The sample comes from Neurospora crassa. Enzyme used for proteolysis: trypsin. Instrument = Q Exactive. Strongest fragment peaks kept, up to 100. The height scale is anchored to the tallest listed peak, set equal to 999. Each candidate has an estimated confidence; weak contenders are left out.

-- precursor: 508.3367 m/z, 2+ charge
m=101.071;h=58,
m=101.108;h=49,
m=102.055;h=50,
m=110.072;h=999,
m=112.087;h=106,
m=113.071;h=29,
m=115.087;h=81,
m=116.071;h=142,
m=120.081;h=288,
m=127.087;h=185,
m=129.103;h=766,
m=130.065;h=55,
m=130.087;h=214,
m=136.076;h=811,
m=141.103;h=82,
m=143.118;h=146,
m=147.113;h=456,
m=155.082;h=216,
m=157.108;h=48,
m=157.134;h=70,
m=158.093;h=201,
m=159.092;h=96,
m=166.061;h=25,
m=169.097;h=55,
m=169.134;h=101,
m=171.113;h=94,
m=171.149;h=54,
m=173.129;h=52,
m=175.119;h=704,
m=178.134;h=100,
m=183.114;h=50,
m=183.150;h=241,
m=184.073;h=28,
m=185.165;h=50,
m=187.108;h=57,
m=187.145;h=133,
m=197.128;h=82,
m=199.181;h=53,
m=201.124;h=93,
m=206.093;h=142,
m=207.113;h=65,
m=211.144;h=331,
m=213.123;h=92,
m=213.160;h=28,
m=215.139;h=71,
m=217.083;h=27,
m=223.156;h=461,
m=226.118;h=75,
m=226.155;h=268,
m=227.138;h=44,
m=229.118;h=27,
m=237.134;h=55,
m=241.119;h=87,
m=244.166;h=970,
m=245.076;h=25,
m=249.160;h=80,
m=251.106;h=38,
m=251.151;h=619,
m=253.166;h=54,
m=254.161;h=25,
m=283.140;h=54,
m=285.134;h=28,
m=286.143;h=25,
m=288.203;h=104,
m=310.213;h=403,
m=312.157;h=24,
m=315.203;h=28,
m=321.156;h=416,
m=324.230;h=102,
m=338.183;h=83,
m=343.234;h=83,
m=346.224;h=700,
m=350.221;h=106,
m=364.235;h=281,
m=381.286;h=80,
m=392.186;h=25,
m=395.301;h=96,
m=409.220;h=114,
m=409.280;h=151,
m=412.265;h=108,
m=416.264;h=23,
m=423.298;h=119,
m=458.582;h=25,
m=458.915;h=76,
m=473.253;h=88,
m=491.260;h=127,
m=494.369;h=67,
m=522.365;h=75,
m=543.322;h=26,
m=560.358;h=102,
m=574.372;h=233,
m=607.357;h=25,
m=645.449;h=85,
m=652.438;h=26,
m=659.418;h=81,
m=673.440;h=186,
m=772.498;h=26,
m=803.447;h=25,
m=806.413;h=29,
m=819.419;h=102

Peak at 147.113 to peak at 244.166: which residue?
Gap: 97.053 | Match: proline (P) | Residue mass: 97.053

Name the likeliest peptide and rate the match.
HLLPLVVPK
Probability correct: 0.99
Also possible: n/a

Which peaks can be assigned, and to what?
mz,ion
101.108,Imm-K
110.072,Imm-H
129.103,y1-H2O
130.087,y1-NH3
147.113,y1
223.156,a2
226.155,y2-H2O
227.138,y2-NH3
244.166,y2
251.151,b2
310.213,int(PLV)
324.230,int(LLP)
343.234,y3
346.224,b3-H2O
364.235,b3
409.280,int(PLVV)
423.298,int(LPLV)
574.372,b5
645.449,a6
652.438,y6
673.440,b6

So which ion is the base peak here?
Assignment for m/z 110.072: Imm-H, i.e. the immonium ion of histidine.

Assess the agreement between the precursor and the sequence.
The computed m/z is 508.3368; the error is therefore -0.1 ppm.